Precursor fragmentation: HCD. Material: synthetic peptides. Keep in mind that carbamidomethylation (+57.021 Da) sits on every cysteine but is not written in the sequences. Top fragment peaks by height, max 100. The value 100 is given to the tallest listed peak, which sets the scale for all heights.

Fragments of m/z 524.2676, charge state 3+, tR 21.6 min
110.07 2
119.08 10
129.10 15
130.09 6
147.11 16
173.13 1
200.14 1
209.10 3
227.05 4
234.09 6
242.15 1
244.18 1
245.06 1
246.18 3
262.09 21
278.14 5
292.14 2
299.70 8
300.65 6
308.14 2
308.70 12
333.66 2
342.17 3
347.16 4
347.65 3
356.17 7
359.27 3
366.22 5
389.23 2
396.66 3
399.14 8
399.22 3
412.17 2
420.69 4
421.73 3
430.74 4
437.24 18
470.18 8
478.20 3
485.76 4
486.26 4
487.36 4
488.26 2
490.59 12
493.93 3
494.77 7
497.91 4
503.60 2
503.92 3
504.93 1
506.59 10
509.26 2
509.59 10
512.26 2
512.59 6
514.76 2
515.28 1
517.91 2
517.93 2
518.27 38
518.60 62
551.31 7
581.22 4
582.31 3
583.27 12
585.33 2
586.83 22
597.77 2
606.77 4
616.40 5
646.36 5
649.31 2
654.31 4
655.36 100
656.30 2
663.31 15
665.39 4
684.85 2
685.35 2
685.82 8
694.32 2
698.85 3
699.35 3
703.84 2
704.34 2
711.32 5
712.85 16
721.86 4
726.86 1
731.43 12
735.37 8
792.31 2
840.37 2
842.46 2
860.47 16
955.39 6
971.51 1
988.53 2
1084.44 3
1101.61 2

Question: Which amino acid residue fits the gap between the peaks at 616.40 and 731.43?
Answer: For a gap of 115.03, the match is aspartate (D), with residue mass 115.03.

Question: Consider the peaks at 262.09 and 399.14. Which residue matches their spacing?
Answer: Observed 137.05, residue mass 137.06, matched to histidine (H).

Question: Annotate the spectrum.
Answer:
| m/z | ion |
|---|---|
| 147.11 | y1 +K |
| 246.18 | y2 +V |
| 359.27 | y3 +L |
| 487.36 | y4 +K |
| 244.18 | y4++ |
| 616.40 | y5 +E |
| 308.70 | y5++ |
| 731.43 | y6 +D |
| 366.22 | y6++ |
| 860.47 | y7 +E |
| 430.74 | y7++ |
| 988.53 | y8 +Q |
| 494.77 | y8++ |
| 1101.61 | y9 +L |
| 551.31 | y9++ |
| 586.83 | y10++ +A |
| 655.36 | y11++ +H |
| 437.24 | y11+++ |
| 735.37 | y12++ +C |
| 490.59 | y12+++ |
| 262.09 | b2 +TC |
| 399.14 | b3 +H |
| 470.18 | b4 +A |
| 583.27 | b5 +L |
| 292.14 | b5++ |
| 711.32 | b6 +Q |
| 356.17 | b6++ |
| 840.37 | b7 +E |
| 420.69 | b7++ |
| 955.39 | b8 +D |
| 478.20 | b8++ |
| 1084.44 | b9 +E |
| 606.77 | b10++ +K |
| 663.31 | b11++ +L |
| 712.85 | b12++ +V |
| 129.10 | y1-H2O |
| 130.09 | y1-NH3 |
| 299.70 | y5-H2O++ |
| 842.46 | y7-H2O |
| 421.73 | y7-H2O++ |
| 971.51 | y8-NH3 |
| 485.76 | y8-H2O++ |
| 486.26 | y8-NH3++ |
| 646.36 | y11-H2O++ |
| 726.86 | y12-NH3++ |
| 347.16 | b6-H2O++ |
| 347.65 | b6-NH3++ |
| 412.17 | b7-NH3++ |
| 597.77 | b10-H2O++ |
| 654.31 | b11-H2O++ |
| 703.84 | b12-H2O++ |
| 704.34 | b12-NH3++ |
| 234.09 | a2 |
| 518.27 | prec-H2O+++ |
| 518.60 | prec-NH3+++ |
| 209.10 | int HA |
| 242.15 | int LQ |
| 110.07 | immonium H |

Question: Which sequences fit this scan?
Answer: TCHALQEDEKLVK - firm, 99%